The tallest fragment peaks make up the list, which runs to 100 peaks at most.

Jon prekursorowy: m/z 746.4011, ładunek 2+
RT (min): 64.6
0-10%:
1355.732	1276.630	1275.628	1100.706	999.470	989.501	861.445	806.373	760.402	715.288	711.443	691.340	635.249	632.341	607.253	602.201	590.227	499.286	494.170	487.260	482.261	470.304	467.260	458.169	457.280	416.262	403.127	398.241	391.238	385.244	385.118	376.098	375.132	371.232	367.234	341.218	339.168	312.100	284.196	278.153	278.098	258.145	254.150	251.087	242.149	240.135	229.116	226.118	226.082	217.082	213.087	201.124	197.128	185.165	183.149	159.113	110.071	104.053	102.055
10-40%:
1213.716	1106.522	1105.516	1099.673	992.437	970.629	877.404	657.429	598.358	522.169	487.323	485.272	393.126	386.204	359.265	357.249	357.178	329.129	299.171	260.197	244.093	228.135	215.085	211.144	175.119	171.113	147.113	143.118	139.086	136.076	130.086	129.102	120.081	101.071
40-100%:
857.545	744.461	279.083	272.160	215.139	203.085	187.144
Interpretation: M(ox)MNEIISGIQVIK (low); or MM(ox)NEIISGIQVIK (low)
These differ only in where the modification sits.
Fragment assignments under the best match: 147.113 y1 +K, 260.197 y2 +I, 359.265 y3 +V, 487.323 y4 +Q, 657.429 y6 +GI, 744.461 y7 +S, 857.545 y8 +I, 970.629 y9 +I, 1099.673 y10 +E, 1213.716 y11 +N, 279.083 b2 +M(ox)M, 393.126 b3 +N, 522.169 b4 +E, 635.249 b5 +I, 129.102 y1-H2O, 130.086 y1-NH3, 598.358 y11-H2O++, 215.085 b2-CH4SO, 329.129 b3-CH4SO, 376.098 b3-NH3, 458.169 b4-CH4SO, 251.087 a2, 494.170 a4, 607.253 a5, 240.135 ISG-H2O internal, 258.145 ISG internal, 299.171 GIQ internal, 339.168 NEI-H2O internal, 341.218 IQV internal, 357.178 NEI internal, 375.132 MNE internal, 386.204 SGIQ internal, 398.241 GIQV internal, 101.071 immonium Q, 102.055 immonium E, 104.053 immonium M

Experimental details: The sample was prepared from Drosophila melanogaster. Protease: trypsin. MS/MS on Q Exactive, fragmentation by HCD.